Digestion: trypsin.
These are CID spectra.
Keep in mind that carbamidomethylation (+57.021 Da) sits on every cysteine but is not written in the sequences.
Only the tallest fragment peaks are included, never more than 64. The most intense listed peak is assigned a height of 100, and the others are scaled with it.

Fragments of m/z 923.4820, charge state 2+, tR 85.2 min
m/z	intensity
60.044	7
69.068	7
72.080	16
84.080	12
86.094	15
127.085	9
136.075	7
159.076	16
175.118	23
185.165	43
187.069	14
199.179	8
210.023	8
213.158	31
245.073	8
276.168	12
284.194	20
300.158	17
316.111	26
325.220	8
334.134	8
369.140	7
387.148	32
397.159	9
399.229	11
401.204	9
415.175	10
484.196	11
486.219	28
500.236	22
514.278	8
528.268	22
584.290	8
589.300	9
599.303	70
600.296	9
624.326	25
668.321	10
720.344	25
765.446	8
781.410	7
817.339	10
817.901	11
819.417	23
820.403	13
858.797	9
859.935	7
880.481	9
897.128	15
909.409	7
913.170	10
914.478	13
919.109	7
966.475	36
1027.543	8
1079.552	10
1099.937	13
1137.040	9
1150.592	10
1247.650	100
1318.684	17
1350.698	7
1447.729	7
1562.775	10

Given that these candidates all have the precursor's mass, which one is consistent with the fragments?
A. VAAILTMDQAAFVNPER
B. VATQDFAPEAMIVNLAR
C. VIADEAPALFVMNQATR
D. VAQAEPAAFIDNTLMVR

Chosen: C (VIADEAPALFVMNQATR). Ion types: b and y; matched: 1 for A, 1 for B, 20 for C and 1 for D.

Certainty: confident
Peaks accounted for: 1247.65 (y11), 599.30 (b6), 185.17 (a2), 966.48 (y8), 387.15 (int. ADEA), 213.16 (b2), 316.11 (int. ADE), 624.33 (y11 2+), 720.34 (y6), 819.42 (y7), 175.12 (y1), 528.27 (b5), 284.19 (b3), 1318.68 (y12), 159.08 (int. AD-CO), 72.08 (Imm-V), 86.09 (Imm-L/I), 187.07 (int. AD), 914.48 (prec-H2O 2+), 276.17 (y2), 399.23 (b4), 1150.59 (y10), 1562.78 (y14), 1079.55 (y9), 880.48 (b9), 589.30 (y5), 1027.54 (b10), 1447.73 (y13)